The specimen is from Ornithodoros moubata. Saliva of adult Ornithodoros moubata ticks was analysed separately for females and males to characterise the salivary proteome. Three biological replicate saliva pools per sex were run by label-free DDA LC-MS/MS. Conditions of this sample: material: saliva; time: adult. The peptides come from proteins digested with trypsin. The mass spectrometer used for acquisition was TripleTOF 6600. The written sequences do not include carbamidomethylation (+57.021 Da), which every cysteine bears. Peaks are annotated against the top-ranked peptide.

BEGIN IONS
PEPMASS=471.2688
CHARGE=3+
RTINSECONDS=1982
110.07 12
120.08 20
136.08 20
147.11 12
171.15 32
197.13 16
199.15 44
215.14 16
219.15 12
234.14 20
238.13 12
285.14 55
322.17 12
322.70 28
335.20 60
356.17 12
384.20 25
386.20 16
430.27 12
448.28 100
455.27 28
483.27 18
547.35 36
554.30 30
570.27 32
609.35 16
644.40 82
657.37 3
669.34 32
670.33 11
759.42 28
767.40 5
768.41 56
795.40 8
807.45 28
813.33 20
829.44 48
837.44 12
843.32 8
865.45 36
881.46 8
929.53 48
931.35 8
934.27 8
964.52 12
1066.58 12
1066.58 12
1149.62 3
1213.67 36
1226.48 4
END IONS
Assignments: 234.14: y2; 335.20: y3; 448.28: y4; 547.35: y5; 644.40: y6; 322.70: y6 2+; 759.42: y7; 929.53: y9; 1066.58: y10; 1213.67: y11; 199.15: b2; 483.27: b4; 554.30: b5; 768.41: b7; 865.45: b8; 964.52: b9; 430.27: y4-H2O; 171.15: a2; 197.13: internal-PV; 285.14: internal-FH; 384.20: internal-VFH; 110.07: H immonium; 120.08: F immonium
Sequence: VVFHAVDPVLTSK
Probability: 0.99
Formula: C66H106N16O18; Error: -1.8 ppm; Bond coverage: 10 of 12; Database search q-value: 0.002; Precursor neutral mass: 1410.785 Da; Residues the ladder does not order: S12-K13